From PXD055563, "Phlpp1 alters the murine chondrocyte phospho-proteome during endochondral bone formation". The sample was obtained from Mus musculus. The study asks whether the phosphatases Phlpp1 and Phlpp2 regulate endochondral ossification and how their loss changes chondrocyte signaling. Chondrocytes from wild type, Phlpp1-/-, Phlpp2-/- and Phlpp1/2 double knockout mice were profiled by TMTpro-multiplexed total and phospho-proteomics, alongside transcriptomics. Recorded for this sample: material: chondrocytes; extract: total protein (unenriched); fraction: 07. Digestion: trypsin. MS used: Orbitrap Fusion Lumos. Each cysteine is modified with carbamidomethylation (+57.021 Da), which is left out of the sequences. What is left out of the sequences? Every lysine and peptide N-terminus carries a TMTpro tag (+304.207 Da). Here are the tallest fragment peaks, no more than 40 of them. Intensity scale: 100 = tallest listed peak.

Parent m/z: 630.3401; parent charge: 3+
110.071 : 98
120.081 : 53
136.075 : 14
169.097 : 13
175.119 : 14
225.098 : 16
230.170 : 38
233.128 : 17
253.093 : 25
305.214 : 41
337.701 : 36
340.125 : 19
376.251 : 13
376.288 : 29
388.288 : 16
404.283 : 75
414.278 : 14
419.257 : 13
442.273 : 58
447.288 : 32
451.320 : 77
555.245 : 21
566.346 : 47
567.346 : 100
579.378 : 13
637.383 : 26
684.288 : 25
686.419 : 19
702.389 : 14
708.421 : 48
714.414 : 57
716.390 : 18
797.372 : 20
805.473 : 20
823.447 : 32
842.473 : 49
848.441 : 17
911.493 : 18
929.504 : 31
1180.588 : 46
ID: VYFQSHDAADK
Probability: 99%
Modifications: only the fixed ones
Formula: C73[13C]14H131N17[15N]4O25
Theoretical neutral mass: 1887.9976 Da
Mass error: +0.5 ppm
Bond coverage: 10 of 10
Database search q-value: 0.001
From protein: Heterogeneous nuclear ribonucleoprotein A0 (Hnrnpa0, Q9CX86)
Neutral mass: 1887.998 Da
Specificity: one end was not made by the enzyme
Peak identities:
- 451.320: y1
- 566.346: y2
- 637.383: y3
- 708.421: y4
- 823.447: y5
- 404.283: b1
- 567.346: b2
- 714.414: b3
- 842.473: b4
- 929.504: b5
- 911.493: b5-H2O
- 376.288: a1
- 686.419: a3
- 225.098: internal SH
- 253.093: internal HD
- 340.125: internal SHD
- 110.071: Imm-H
- 120.081: Imm-F
- 136.075: Imm-Y
- 305.214: tag ion